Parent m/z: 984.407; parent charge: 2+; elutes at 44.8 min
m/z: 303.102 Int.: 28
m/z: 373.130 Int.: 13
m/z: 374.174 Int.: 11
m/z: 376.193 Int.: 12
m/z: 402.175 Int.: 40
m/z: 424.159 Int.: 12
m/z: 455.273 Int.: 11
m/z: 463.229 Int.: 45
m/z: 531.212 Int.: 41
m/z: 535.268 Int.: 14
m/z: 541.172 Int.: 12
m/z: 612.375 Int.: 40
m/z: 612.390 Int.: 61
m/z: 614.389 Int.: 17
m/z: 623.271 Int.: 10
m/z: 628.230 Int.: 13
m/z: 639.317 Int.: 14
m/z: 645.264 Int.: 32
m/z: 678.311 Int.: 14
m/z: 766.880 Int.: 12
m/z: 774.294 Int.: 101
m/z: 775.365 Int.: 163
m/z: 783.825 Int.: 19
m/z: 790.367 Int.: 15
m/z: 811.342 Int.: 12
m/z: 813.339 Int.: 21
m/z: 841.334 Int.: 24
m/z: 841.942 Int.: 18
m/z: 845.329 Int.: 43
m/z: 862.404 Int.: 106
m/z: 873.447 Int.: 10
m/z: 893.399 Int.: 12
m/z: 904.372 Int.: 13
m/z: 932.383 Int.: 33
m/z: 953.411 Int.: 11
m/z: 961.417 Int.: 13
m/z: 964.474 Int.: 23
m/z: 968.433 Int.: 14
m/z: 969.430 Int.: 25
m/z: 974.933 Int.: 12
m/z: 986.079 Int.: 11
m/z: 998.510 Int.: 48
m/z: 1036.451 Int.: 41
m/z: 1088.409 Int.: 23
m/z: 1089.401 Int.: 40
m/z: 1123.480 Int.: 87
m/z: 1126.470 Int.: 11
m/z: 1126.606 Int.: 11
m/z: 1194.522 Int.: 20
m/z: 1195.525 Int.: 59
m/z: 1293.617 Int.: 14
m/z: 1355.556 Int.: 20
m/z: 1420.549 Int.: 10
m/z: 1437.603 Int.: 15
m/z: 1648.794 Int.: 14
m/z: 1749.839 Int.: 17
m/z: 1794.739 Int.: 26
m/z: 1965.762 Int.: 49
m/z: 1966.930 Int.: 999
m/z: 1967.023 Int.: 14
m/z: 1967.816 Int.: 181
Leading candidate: [Acetyl]-MEVENEASC[Propionamide]SPGSASGGSR
Posterior probability: 99%
Formula: C75H122N24O34S2
Explained intensity: 41%
Backbone bonds with an ion: 13 of 18
Precursor neutral mass: 1966.799 Da
Annotated peaks:
303.102  b2
374.174  a3
376.193  y4
402.175  b3
463.229  y5
531.212  b4
628.230  b5-NH3
645.264  b5
678.311  y8
774.294  b6
775.365  y9
783.825  y16^2+
845.329  b7
862.404  y10
904.372  a8
932.383  b8
1036.451  y11
1088.409  b9-H2O
1089.401  b9-NH3
1123.480  y12
1194.522  y13
1420.549  y15-NH3
1437.603  y15
1794.739  y18
1967.816  parent

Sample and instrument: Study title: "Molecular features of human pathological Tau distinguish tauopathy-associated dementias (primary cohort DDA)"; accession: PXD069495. Source organism: Homo sapiens. The sample: material: cerebral cortex; clinical group: Alzheimer disease; extract: sarkosyl-insoluble fraction. The protease here was trypsin. Instrument used: timsTOF Pro.